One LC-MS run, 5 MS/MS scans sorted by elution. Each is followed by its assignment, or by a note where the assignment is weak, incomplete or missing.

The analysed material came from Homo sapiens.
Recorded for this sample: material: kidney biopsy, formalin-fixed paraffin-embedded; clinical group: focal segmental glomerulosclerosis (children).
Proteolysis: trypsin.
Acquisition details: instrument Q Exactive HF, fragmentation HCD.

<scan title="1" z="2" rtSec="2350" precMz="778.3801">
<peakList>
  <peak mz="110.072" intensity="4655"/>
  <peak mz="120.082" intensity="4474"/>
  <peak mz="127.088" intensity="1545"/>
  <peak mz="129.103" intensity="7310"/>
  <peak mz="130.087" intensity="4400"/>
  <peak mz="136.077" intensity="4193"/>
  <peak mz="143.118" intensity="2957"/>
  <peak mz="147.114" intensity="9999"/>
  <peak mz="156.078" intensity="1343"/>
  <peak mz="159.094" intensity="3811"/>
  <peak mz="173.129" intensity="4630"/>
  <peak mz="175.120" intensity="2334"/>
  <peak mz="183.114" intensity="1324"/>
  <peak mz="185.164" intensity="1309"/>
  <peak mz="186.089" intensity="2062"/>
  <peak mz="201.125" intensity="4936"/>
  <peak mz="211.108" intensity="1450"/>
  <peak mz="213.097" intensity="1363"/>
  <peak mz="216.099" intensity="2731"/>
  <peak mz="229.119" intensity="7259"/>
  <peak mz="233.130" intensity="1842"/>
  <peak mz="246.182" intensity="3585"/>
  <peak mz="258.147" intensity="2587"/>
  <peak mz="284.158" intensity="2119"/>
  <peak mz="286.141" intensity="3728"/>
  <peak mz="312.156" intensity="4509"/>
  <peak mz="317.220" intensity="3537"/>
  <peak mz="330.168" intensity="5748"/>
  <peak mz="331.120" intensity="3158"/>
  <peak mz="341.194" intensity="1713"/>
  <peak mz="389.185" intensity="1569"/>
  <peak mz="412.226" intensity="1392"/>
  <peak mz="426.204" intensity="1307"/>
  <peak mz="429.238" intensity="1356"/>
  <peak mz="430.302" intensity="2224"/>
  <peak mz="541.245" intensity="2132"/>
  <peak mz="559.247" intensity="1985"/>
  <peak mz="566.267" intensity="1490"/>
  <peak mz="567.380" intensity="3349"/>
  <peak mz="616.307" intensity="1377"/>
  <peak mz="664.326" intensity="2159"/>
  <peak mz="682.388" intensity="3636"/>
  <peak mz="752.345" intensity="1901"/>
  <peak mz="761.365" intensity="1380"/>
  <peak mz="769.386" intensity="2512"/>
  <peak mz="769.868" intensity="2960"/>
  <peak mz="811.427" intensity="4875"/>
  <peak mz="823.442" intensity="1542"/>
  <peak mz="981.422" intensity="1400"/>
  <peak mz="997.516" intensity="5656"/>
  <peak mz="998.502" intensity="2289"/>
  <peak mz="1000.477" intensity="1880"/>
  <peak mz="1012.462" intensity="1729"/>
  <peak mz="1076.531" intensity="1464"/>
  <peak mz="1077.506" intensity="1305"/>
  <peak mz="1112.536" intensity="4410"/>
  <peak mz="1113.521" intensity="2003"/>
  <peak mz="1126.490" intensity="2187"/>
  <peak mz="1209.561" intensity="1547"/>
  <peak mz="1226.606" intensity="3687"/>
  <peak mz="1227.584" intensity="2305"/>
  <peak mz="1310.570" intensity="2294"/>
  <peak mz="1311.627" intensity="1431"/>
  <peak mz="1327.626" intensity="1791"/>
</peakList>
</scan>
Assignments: y1 at 147.114; y2 at 246.182; y3 at 317.220; y4 at 430.302; y6 at 682.388; y7 at 811.427; y8 at 997.516; y9 at 1112.536; y11 at 1327.626; y11++ at 664.326; b2 at 229.119; b3 at 330.168; b5 at 559.247; b11 at 1310.570; y1-H2O at 129.103; y1-NH3 at 130.087; y10-NH3 at 1209.561; b2-H2O at 211.108; b3-H2O at 312.156; b4-H2O at 426.204; a2 at 201.125; p-NH3++ at 769.868; int(TN) at 216.099; imm(H) at 110.072; imm(W) at 159.094
Putative peptide: (+27.99)-SLTNDWEDHLAVK
Chance of being right: 90%
Chemical formula: C68H102N18O24; Precursor error: +9.1 ppm; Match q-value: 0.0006

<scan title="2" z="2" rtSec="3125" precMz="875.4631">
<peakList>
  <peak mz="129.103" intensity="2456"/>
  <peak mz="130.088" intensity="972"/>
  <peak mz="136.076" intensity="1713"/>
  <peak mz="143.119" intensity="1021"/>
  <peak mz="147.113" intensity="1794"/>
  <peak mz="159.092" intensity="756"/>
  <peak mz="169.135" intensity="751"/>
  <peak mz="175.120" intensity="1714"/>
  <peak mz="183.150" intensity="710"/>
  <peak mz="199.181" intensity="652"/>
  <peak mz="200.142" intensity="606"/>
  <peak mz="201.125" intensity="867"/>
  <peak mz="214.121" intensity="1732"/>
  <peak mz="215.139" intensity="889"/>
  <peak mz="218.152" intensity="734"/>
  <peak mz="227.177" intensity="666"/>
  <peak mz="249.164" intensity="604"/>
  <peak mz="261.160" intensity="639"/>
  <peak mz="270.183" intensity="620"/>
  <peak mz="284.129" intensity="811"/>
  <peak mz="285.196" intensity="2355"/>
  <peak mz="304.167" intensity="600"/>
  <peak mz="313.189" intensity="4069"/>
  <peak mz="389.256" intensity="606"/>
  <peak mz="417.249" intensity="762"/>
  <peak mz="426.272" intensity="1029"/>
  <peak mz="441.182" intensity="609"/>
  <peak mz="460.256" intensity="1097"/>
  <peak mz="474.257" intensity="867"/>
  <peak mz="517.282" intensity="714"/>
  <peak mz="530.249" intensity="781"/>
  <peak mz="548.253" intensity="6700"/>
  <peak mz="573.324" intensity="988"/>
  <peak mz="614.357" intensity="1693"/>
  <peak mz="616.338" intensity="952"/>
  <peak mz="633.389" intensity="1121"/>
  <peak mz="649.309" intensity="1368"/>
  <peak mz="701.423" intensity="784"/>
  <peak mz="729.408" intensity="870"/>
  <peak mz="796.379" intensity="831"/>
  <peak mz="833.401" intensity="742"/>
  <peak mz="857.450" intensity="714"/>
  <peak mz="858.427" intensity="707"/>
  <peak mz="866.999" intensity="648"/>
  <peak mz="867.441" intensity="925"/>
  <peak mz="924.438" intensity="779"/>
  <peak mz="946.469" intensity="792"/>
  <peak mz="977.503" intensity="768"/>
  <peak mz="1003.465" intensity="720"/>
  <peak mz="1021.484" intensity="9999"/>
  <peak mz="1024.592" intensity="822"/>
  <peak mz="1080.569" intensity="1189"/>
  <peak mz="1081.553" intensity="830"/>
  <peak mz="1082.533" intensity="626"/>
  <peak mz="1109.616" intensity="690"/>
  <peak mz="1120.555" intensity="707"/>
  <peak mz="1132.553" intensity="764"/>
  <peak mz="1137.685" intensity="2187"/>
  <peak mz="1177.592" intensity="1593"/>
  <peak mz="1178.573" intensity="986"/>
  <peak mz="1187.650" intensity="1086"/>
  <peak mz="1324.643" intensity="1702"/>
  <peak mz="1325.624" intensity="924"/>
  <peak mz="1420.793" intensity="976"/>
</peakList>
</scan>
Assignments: y1 at 147.113; y5 at 548.253; y6 at 649.309; y7 at 796.379; y9 at 924.438; y10 at 1021.484; y11 at 1120.555; y12 at 1177.592; y13 at 1324.643; b2 at 214.121; b3 at 313.189; b4 at 426.272; y1-NH3 at 130.088; y5-H2O at 530.249; y10-H2O at 1003.465; a1 at 129.103; a3 at 285.196; int(LF) at 261.160; int(GVL) at 270.183; int(FGV) at 304.167; int(GVLF) at 417.249
Putative peptide: K(+27.99)GVLFGVPGAFTPGC(+57.02)SK
Chance of being right: 90%
Chemical formula: C80H124N20O22S; Precursor error: +11.2 ppm

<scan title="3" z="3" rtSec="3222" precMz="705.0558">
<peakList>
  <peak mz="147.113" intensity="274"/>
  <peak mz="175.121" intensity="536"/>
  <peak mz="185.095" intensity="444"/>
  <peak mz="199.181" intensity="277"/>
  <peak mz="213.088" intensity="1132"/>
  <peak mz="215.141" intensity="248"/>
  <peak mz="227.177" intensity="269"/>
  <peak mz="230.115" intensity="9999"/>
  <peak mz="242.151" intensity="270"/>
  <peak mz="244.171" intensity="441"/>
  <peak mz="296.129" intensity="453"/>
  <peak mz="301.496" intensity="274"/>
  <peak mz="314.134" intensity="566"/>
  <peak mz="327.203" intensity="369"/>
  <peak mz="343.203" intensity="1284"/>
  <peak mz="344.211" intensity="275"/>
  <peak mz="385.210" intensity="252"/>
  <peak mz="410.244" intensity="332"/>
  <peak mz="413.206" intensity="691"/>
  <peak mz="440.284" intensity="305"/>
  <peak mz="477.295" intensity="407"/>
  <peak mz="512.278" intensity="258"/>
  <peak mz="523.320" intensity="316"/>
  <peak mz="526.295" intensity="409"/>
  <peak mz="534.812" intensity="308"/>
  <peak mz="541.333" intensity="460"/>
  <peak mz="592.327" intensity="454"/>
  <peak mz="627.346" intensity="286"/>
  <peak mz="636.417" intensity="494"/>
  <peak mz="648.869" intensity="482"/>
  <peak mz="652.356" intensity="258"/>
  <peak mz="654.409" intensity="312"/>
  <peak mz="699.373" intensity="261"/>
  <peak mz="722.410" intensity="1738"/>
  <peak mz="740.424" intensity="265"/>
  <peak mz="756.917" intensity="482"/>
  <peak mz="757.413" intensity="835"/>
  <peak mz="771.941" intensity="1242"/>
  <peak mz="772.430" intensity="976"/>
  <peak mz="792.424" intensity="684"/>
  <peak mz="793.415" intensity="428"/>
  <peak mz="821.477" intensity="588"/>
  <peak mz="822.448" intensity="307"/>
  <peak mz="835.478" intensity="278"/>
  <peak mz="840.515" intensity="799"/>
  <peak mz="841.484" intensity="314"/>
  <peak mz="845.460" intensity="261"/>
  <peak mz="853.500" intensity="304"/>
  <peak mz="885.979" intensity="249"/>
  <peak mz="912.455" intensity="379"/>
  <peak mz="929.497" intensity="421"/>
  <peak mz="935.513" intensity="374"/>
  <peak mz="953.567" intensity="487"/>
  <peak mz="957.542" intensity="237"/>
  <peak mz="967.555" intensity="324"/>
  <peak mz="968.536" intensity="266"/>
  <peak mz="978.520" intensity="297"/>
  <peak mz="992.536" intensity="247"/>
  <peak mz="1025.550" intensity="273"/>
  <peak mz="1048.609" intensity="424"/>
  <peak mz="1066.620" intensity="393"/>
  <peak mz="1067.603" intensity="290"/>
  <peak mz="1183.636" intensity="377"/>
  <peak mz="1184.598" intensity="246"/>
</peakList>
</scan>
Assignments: y1 at 175.121; y3 at 343.203; y8 at 840.515; y9++ at 477.295; y10++ at 534.812; y11 at 1183.636; y11++ at 592.327; y12++ at 648.869; y13++ at 722.410; y14++ at 771.941; y15++ at 821.477; y17++ at 929.497; y18+++ at 652.356; b17++ at 885.979; y10-NH3++ at 526.295; p-NH3+++ at 699.373; int(IGA) at 242.151; int(PSE) at 314.134; int(PSEV) at 413.206
Putative peptide: ASPSEVVFLDDIGANLK(+14.02)PAR
Chance of being right: 80%
Lower-ranked matches: other 20%

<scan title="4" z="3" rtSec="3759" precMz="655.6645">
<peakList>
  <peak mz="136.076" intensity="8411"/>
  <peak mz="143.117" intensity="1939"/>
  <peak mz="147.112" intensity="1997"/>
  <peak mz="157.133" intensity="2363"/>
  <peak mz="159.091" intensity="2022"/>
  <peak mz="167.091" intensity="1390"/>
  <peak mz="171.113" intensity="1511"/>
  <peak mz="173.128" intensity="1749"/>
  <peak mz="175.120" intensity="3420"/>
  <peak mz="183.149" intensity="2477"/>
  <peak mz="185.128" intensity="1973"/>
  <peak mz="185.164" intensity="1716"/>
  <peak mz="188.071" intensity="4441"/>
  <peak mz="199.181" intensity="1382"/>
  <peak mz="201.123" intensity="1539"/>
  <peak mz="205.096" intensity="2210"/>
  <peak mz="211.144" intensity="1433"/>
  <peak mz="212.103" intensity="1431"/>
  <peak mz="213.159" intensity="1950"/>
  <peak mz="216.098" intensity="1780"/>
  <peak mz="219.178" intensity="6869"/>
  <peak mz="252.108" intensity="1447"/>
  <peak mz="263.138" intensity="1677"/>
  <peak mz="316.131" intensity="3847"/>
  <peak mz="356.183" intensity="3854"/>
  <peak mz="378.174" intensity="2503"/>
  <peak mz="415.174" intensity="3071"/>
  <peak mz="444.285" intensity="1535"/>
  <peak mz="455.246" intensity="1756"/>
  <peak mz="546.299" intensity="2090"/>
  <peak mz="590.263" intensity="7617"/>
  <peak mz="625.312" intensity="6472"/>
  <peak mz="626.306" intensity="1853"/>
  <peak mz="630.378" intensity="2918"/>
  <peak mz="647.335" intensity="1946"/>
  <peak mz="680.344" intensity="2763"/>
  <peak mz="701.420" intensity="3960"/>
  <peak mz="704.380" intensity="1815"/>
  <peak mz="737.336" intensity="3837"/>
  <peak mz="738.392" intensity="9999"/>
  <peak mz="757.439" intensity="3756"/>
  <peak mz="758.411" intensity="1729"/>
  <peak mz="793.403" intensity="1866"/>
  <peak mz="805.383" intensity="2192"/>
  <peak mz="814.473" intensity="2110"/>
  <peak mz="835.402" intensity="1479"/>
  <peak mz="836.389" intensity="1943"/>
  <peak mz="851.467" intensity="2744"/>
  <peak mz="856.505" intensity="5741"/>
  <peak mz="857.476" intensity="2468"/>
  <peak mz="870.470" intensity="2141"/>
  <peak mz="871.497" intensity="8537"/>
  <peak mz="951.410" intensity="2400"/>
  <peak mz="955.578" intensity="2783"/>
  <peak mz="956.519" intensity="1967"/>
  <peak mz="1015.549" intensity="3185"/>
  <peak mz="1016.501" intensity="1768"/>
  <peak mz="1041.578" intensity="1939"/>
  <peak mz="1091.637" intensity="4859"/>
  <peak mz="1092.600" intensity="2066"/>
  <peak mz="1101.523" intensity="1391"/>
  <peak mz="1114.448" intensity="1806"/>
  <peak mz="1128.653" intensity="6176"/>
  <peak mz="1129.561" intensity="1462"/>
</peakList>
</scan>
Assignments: y1 at 147.112; y3 at 378.174; y5 at 590.263; y6 at 737.336; y7 at 836.389; y8 at 951.410; b2 at 252.108; b3 at 415.174; b5 at 625.312; b6 at 738.392; b7 at 851.467; b9 at 1129.561; a1 at 167.091; imm(Y) at 136.076
Putative peptide: H(+57.02)GYPLIIYDVFPDAC(+57.02)K
Chance of being right: 45%
Lower-ranked matches: (+57.02)-HGYPLIIYDVFPDAC(+57.02)K 25%; other 30%
The fragments leave the site open.

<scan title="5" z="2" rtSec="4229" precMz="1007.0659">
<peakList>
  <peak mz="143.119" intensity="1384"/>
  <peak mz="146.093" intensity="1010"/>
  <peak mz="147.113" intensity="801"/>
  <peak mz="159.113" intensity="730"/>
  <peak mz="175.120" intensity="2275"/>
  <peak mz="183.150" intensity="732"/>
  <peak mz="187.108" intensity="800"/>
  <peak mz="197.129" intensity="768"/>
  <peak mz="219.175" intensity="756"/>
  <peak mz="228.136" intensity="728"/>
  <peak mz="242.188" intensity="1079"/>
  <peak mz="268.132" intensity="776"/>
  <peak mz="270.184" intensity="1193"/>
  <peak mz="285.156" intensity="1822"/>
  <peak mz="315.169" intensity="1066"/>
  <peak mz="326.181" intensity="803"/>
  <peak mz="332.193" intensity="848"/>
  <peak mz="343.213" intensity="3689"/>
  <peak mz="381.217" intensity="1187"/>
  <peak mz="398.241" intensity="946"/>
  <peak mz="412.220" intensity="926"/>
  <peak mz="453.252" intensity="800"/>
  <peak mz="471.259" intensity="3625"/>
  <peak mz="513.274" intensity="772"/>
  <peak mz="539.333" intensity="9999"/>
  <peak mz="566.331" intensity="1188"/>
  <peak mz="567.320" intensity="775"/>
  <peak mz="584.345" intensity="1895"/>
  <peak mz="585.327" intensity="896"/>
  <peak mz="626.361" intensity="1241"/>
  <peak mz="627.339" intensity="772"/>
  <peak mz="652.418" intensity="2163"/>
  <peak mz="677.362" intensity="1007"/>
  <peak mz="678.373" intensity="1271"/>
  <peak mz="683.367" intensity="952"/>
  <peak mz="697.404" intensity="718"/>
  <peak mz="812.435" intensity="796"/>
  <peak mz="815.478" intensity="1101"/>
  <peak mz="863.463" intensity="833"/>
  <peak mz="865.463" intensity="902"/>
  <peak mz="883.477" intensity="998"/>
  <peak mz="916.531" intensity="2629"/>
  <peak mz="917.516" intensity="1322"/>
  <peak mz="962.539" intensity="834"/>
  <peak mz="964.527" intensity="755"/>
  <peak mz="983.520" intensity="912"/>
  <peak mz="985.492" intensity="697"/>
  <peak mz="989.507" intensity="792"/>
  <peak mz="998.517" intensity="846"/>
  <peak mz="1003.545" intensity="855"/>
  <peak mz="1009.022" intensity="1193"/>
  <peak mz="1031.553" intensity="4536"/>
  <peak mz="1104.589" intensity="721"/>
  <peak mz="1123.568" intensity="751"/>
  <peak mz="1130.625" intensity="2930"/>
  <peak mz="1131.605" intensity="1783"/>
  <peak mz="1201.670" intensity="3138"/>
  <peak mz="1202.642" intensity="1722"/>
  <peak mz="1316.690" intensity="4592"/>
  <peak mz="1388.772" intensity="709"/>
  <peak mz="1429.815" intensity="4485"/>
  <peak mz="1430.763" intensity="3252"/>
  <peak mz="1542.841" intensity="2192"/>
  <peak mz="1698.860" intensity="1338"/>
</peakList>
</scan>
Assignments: y1 at 175.120; y3 at 343.213; y5 at 539.333; y6 at 652.418; y7 at 815.478; y8 at 916.531; y9 at 1031.553; y10 at 1130.625; y11 at 1201.670; y12 at 1316.690; y14 at 1542.841; b2 at 187.108; b3 at 315.169; b4 at 471.259; b5 at 584.345; y3-NH3 at 326.181; b4-H2O at 453.252; b5-H2O at 566.331; b5-NH3 at 567.320; a2 at 159.113; int(PV) at 197.129; int(VQ) at 228.136; int(K(+27.99)L-CO) at 242.188; int(K(+27.99)L) at 270.184; int(QK(+27.99)) at 285.156; int(QK(+27.99)L) at 398.241
Putative peptide: SVQK(+27.99)LLDAVDTYIPVPAR
Chance of being right: 90%
Chemical formula: C91H149N23O28; Precursor error: +11.4 ppm; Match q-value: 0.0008